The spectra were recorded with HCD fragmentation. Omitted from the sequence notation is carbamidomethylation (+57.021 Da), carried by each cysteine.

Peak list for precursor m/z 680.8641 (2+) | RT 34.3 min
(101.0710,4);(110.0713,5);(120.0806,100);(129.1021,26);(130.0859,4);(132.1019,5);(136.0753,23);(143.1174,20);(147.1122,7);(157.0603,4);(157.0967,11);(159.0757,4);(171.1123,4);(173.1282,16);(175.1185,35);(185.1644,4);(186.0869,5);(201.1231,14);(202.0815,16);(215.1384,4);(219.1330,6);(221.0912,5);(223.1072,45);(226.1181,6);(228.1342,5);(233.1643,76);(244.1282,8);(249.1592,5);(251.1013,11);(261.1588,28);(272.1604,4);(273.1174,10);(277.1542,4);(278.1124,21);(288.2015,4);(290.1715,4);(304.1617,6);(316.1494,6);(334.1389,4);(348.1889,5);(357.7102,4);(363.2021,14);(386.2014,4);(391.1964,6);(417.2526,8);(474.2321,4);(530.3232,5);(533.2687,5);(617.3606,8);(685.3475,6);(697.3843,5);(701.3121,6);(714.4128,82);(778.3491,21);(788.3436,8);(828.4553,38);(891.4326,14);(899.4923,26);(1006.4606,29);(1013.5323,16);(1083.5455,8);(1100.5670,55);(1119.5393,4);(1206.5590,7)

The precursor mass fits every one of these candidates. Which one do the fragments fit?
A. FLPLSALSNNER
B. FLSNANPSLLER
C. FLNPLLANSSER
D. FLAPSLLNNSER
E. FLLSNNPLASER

Answer: B

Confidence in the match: confident, 99%
Ion assignments: y1 (175.1185), y2 (304.1617), y4 (530.3232), y5 (617.3606), y6 (714.4128), y6^2 (357.7102), y7 (828.4553), y8 (899.4923), y9 (1013.5323), y10 (1100.5670), b2 (261.1588), b3 (348.1889), b5 (533.2687), y6-NH3 (697.3843), y10-NH3 (1083.5455), a2 (233.1643), internal LS-CO (173.1282), internal NA (186.0869), internal LS (201.1231), internal SN (202.0815), internal SNA (273.1174), internal LSNA (386.2014), imm(F) (120.0806)